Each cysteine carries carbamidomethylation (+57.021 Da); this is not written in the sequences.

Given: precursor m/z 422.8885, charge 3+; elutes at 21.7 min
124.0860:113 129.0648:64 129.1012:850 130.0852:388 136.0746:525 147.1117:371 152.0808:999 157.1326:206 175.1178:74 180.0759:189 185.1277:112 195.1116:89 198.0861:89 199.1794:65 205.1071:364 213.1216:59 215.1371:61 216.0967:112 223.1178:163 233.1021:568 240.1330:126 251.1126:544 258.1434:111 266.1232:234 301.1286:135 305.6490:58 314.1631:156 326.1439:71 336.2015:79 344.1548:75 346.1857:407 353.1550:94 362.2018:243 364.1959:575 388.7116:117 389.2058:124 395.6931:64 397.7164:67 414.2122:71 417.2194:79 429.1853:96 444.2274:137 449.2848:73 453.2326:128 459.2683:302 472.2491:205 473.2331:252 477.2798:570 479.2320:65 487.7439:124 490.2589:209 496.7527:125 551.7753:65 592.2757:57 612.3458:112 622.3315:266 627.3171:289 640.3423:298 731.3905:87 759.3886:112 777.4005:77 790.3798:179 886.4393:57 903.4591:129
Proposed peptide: [Acetyl]-HAILYHQSQK
Conf.: 0.90
Molecular formula: C57H87N17O16; Theoretical neutral mass: 1265.6517 Da; Error: -6.3 ppm; Explained intensity: 88%; Species: Flavobacterium johnsoniae; Observed mass: 1265.644 Da; Order not fixed by the main ion series: none
Ion assignments:
129.1012 → y(1)-H2O
130.0852 → y(1)-NH3
136.0746 → immonium Y
147.1117 → y(1)
152.0808 → a(1)
157.1326 → internal AI-CO
180.0759 → b(1)
185.1277 → internal AI
198.0861 → internal QS-H2O
216.0967 → internal QS
223.1178 → a(2)
233.1021 → b(2)-H2O
251.1126 → b(2)
258.1434 → y(2)-NH3
266.1232 → internal HQ
301.1286 → internal YH
305.6490 → y(5)-NH3++
314.1631 → y(5)++
326.1439 → internal QSQ-H2O
336.2015 → a(3)
344.1548 → internal QSQ
346.1857 → b(3)-H2O
353.1550 → internal HQS
362.2018 → y(3)
364.1959 → b(3)
389.2058 → b(6)++
395.6931 → y(6)++
414.2122 → internal LYH
429.1853 → internal YHQ
444.2274 → b(7)-H2O++
449.2848 → a(4)
453.2326 → b(7)++
459.2683 → b(4)-H2O
472.2491 → y(4)-H2O
473.2331 → y(4)-NH3
477.2798 → b(4)
487.7439 → b(8)-H2O++
490.2589 → y(4)
496.7527 → b(8)++
551.7753 → b(9)-H2O++
612.3458 → a(5)
622.3315 → b(5)-H2O
627.3171 → y(5)
640.3423 → b(5)
759.3886 → b(6)-H2O
777.4005 → b(6)
790.3798 → y(6)
886.4393 → y(7)-NH3
903.4591 → y(7)

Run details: Sample species: Flavobacterium johnsoniae UW101. Experimental condition: strain: UW101; material: soluble fraction; extract: SDS-PAGE gel bands, trypsin digest. Protease: trypsin. Instrument for these spectra: Orbitrap Fusion Lumos.